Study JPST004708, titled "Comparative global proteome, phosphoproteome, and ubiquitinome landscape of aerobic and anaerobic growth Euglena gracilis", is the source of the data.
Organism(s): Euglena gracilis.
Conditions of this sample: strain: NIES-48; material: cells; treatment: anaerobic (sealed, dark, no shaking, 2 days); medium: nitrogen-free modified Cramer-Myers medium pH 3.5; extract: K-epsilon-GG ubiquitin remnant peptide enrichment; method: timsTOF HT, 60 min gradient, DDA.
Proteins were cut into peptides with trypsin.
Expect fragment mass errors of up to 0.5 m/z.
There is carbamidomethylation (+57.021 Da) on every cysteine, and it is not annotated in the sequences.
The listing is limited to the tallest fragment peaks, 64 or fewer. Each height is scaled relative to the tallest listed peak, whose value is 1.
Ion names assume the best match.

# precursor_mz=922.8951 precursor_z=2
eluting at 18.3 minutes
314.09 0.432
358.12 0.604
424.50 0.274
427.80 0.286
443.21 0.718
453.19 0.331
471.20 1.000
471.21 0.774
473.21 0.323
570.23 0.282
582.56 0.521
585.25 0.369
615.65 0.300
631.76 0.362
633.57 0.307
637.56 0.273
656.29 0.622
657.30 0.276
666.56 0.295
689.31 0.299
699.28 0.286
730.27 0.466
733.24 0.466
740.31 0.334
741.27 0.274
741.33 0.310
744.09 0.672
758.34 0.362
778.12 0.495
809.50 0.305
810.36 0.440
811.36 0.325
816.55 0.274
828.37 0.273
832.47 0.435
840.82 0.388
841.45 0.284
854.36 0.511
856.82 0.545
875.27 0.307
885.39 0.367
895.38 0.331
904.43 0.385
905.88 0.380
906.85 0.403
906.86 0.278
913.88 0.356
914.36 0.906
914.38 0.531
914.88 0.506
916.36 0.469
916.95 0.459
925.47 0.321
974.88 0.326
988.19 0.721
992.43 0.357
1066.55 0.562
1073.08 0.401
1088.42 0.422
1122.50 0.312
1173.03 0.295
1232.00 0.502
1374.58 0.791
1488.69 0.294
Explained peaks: b3 (358.12), a4 or b9++ (443.21), b4-H2O (453.19), b4 (471.20), y4 (570.23), b5 (585.25), b6 (656.29), b6 13C (657.30), y5 (699.28), b7-NH3 (740.31), b8-H2O (810.36), b8 (828.37), b9 (885.39), prec-H2O++ (913.88), y9 (1088.42), y12 (1374.58)
Candidates: {"GHYLNATAGTCEEMYK": 0.99}
Precursor error: -6.1 ppm
Bonds covered: 9 of 15
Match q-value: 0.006
Protein: Ribulose bisphosphate carboxylase large chain (rbcL, P00878)
Measured neutral mass: 1843.776 Da